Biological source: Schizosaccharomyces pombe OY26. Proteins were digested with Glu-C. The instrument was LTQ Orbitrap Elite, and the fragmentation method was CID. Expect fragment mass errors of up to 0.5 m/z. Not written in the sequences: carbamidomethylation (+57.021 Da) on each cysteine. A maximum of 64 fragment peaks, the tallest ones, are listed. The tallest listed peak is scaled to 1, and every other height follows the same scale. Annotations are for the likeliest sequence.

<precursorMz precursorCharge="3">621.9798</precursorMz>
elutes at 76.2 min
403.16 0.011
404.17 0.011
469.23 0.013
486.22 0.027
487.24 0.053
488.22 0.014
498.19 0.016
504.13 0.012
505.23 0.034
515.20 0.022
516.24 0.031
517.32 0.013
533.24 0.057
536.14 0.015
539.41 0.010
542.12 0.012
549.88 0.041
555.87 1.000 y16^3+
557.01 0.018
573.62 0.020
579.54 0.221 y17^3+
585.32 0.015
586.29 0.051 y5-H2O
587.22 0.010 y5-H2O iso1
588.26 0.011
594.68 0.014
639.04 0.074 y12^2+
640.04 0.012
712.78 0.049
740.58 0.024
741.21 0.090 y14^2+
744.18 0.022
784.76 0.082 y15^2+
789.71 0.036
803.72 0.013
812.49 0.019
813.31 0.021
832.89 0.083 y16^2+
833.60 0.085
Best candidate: GAAPSGFAPSFRGGFGRPQ 90%
PTMs: none | Elemental formula: C84H122N26O23 | Calculated monoisotopic mass: 1862.9176 Da | Precursor error: -0.0 ppm | Matched intensity: 68% | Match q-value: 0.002 | From protein: Small ribosomal subunit protein eS10A (rps1001, O14112) | Protein's organism: Schizosaccharomyces pombe | Measured neutral mass: 1862.918 Da